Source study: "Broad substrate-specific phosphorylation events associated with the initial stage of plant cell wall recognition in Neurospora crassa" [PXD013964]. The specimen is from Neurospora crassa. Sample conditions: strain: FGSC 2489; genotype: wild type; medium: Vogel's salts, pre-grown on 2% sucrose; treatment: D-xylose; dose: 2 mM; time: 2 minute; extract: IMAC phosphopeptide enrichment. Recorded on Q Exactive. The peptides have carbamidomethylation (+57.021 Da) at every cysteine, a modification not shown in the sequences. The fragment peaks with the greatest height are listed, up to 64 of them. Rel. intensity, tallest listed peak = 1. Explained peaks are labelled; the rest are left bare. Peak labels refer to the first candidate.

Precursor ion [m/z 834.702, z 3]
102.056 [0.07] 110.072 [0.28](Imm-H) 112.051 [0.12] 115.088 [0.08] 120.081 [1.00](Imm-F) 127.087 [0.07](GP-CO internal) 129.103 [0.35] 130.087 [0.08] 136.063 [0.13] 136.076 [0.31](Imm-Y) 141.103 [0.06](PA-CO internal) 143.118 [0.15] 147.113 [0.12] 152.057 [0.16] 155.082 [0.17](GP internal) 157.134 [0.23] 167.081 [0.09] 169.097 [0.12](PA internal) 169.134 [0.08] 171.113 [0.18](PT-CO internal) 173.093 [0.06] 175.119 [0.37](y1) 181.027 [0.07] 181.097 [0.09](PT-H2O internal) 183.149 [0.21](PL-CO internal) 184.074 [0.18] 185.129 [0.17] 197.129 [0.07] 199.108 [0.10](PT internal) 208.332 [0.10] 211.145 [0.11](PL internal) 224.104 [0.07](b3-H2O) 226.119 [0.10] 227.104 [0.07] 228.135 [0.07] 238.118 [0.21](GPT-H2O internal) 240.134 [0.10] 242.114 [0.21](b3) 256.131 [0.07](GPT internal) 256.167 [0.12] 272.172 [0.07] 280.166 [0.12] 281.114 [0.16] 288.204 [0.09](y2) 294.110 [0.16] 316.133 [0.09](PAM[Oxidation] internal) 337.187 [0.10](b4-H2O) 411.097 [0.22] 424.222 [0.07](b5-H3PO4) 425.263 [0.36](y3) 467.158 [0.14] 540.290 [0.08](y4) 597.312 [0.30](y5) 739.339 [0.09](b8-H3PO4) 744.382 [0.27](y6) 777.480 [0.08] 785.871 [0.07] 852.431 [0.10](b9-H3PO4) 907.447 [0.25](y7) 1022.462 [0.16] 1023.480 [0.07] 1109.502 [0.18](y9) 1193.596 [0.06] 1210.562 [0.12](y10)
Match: SGPLS[Phospho]PAM[Oxidation]LSGPTTSDYFGDHIR (more likely than not, 70%); or SGPLSPAM[Oxidation]LS[Phospho]GPTTSDYFGDHIR (less likely, 10%); or SGPLSPAM[Oxidation]LSGPT[Phospho]TSDYFGDHIR (less likely, 5%); or S[Phospho]GPLSPAM[Oxidation]LSGPTTSDYFGDHIR (less likely, 5%)